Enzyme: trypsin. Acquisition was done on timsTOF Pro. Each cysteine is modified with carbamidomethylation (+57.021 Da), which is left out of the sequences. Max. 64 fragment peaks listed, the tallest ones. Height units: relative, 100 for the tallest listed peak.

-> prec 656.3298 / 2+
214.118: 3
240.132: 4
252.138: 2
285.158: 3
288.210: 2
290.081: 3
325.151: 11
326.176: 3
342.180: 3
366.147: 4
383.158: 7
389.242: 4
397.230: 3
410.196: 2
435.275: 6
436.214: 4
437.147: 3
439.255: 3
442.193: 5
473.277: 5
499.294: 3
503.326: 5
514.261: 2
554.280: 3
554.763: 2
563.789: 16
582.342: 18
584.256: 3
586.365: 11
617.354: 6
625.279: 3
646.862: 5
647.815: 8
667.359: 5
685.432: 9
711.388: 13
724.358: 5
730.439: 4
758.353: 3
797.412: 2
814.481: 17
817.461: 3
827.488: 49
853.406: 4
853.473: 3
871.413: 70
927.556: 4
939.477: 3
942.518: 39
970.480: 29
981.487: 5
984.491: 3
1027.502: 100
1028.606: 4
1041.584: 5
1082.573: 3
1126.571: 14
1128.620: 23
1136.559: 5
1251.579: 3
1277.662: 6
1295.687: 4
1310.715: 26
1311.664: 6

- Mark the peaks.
  288.210 [y2], 435.275 [y3], 582.342 [y4], 711.388 [y5], 871.413 [y6], 436.214 [y6²⁺], 970.480 [y7], 1027.502 [y8], 514.261 [y8²⁺], 1126.571 [y9], 563.789 [y9²⁺], 285.158 [b3], 342.180 [b4], 853.406 [y6-H2O], 325.151 [b4-NH3], 584.256 [b6-NH3], 647.815 [precursor-NH3²⁺], 1311.664 [precursor], 214.118 [NV internal], 290.081 [CE internal]

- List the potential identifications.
  ANVGVCEFFLR (firm, 99%)

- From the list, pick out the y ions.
  y2, y3, y4, y5, y6, y7, y8 and y9.

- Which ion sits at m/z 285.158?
  m/z 285.158 represents b3, namely the first 3 residues (ANV), charge 1+.

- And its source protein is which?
  Cleavage and polyadenylation specificity factor subunit 4 (EDS130_LOCUS18100, A0A814LFF1, Adineta ricciae), residues 38 to 48 (other genes whose proteins hold it: 4).